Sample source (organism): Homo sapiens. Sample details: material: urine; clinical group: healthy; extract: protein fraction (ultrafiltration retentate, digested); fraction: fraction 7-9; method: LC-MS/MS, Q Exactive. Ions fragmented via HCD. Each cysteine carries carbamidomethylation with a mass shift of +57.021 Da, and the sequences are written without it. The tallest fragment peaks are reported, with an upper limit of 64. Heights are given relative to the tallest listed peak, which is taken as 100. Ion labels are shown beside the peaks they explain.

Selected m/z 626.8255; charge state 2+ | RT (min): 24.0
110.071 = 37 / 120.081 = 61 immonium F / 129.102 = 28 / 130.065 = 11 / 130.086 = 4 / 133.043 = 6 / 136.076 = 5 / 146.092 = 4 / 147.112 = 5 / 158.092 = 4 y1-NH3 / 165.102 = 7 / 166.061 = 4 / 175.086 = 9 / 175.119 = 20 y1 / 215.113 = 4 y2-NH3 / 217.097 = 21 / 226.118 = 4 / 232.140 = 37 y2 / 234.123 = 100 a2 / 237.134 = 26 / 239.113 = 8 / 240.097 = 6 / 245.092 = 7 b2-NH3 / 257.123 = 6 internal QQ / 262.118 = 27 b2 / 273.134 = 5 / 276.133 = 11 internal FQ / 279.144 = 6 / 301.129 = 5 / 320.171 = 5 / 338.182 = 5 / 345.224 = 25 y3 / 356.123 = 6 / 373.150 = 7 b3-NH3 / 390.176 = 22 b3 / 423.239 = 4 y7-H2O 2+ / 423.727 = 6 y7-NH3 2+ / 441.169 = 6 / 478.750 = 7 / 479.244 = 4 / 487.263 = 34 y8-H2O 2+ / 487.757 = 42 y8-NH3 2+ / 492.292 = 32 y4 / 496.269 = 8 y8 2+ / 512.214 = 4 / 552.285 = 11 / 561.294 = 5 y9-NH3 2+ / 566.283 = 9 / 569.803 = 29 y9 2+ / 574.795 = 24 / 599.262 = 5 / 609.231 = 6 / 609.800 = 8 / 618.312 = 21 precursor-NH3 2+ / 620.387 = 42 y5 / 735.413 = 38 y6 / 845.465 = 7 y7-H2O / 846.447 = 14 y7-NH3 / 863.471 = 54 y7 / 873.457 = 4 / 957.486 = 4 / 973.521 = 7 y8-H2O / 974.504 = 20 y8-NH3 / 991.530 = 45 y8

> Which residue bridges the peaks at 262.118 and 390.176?
Between the peaks lies a gap of 128.058, matching glutamine (Q), for which the residue mass is 128.059.

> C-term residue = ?
Arginine (R).

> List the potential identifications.
NFQQDKFLGR [99%]

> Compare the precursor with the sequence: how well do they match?
Against the calculated m/z of 626.8253, the error is +0.3 ppm.

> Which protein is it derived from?
Prostaglandin-H2 D-isomerase (PTGDS, P41222), residues 33 to 42.

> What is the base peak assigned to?
At m/z 234.123: a2, corresponding to the first 2 residues (NF), charge 1+, minus CO.